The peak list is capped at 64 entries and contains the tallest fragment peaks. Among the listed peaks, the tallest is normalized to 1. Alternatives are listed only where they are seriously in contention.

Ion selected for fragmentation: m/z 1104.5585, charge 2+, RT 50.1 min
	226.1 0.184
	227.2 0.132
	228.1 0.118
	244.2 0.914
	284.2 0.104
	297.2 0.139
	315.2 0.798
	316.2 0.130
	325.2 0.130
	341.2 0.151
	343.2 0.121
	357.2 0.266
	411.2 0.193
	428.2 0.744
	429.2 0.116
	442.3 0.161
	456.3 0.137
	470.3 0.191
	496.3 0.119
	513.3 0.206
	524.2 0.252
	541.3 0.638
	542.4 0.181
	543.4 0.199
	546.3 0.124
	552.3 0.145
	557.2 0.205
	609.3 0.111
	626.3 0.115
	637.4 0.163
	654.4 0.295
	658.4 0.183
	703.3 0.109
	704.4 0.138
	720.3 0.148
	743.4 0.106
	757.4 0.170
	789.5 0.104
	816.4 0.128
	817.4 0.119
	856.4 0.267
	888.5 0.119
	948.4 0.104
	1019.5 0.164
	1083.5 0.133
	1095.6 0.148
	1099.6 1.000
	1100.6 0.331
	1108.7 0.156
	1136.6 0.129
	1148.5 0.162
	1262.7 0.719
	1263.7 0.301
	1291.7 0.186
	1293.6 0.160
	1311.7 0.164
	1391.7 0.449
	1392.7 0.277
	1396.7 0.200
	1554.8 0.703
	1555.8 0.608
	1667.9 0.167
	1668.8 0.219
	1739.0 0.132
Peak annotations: [(244.2, "y2"), (357.2, "y3"), (543.4, "y4"), (658.4, "y5"), (757.4, "y6"), (888.5, "y7"), (1099.6, "y9"), (1262.7, "y10"), (1391.7, "y11"), (1554.8, "y12"), (1667.9, "y13"), (1739.0, "y14"), (341.2, "b3"), (470.3, "b4"), (541.3, "b5"), (654.4, "b6"), (817.4, "b7"), (226.1, "y2-H2O"), (524.2, "b5-NH3"), (637.4, "b6-NH3"), (442.3, "a4"), (513.3, "a5"), (626.3, "a6"), (789.5, "a7"), (1095.6, "prec-H2O++"), (542.4, "b5 M+1"), (1100.6, "y9 M+1"), (1263.7, "y10 M+1"), (1392.7, "y11 M+1"), (1555.8, "y12 M+1")]
Candidate sequences: {"LINEAIYEYPNMVDWIPK": "99%"}
Precursor error: +2.3 ppm | Matched intensity: 60% | Bonds covered: 13 of 17 | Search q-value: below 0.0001 | Species: Nitrosopumilus maritimus | Neutral mass: 2207.102 Da

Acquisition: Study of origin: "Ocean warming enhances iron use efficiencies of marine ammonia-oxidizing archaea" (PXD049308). Organism: Nitrosopumilus maritimus SCM1. Sample details: strain: SCM1; material: whole cells; medium: trace metal clean medium with 1 mM ammonia. The digestion used trypsin. The instrument was Orbitrap Fusion. Fragment masses are of low resolution, good to about 0.5 m/z.